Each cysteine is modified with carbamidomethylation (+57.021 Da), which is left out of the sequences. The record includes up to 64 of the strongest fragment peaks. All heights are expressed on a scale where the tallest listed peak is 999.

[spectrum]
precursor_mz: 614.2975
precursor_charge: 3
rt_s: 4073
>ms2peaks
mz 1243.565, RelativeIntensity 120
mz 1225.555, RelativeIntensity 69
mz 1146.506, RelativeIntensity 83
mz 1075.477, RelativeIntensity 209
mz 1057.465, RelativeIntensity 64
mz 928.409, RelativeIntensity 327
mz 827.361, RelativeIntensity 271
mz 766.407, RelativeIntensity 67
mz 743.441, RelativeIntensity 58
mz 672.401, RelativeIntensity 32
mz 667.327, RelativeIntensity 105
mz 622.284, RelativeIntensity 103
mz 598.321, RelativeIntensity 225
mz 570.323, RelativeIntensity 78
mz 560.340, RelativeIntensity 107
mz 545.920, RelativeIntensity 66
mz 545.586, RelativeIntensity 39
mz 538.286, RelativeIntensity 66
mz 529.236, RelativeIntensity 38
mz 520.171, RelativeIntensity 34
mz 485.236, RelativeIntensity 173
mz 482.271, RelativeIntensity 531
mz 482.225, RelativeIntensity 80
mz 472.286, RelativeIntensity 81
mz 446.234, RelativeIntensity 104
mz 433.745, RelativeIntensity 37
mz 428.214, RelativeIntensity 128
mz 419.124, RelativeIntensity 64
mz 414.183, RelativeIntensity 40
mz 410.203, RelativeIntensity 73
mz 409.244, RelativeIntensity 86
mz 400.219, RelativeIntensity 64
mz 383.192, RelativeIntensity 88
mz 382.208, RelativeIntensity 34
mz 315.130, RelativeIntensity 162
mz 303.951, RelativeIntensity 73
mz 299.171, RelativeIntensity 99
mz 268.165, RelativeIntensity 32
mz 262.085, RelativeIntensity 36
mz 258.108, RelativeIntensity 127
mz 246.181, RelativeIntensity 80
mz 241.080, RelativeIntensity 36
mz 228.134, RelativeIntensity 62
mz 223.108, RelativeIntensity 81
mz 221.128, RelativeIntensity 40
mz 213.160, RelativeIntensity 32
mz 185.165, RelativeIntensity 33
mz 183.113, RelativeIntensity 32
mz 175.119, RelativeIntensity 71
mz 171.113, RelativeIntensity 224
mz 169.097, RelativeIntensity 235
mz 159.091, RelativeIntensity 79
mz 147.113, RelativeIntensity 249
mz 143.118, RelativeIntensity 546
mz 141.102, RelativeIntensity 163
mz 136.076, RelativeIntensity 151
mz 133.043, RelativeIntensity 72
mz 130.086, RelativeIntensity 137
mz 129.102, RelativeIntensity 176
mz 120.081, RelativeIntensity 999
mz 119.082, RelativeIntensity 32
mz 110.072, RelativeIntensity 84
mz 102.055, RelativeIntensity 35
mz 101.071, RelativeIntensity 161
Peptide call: AVQEGIPAFTCEEYVK - 0.99
Mods: only the fixed ones | Formula: C82H125N19O27S | Monoisotopic mass: 1839.8713 Da | Share of listed intensity explained: 77% | Cleavages seen: 14 of 15 | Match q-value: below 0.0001 | Protein: Exosome complex exonuclease RRP44 (Dis3, Q9CSH3) | Taxon: Mus musculus | Measured neutral mass: 1839.871 Da | Order not shown by the fragments: A1-V2
Assigned peaks: 120.08 immonium F; 143.12 a2; 928.41 y7; 827.36 y6; 147.11 y1; 169.10 int. PA; 598.32 b6; 171.11 b2; 1075.48 y8; 129.10 y1-H2O; 485.24 b5; 141.10 int. PA-CO; 315.13 int. QEG; 101.07 immonium Q; 136.08 immonium Y; 130.09 y1-NH3; 428.21 b4; 258.11 int. QE; 1243.57 y10; 667.33 y5; 622.28 y10^2; 299.17 b3; 409.24 y3; 1146.51 y9; 246.18 y2; 570.32 a6; 410.20 b4-H2O; 133.04 immonium C(cam); 1225.56 y10-H2O; 766.41 b8; 538.29 y4; 1057.47 y8-H2O; 419.12 int. CEE; 400.22 a4; 228.13 int. VQ; 414.18 y6^2; 529.24 y8-H2O^2; 262.09 int. TC; 102.06 immonium E; 520.17 int. TCEE; 268.17 int. GIP

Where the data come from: Taxon: Mus musculus. Sample conditions: strain: mHippoE-2; material: hippocampal cell line lysate; extract: RNA pulldown, streptavidin-agarose, biotin elution. Cleaved with trypsin. The instrument used was Q Exactive HF.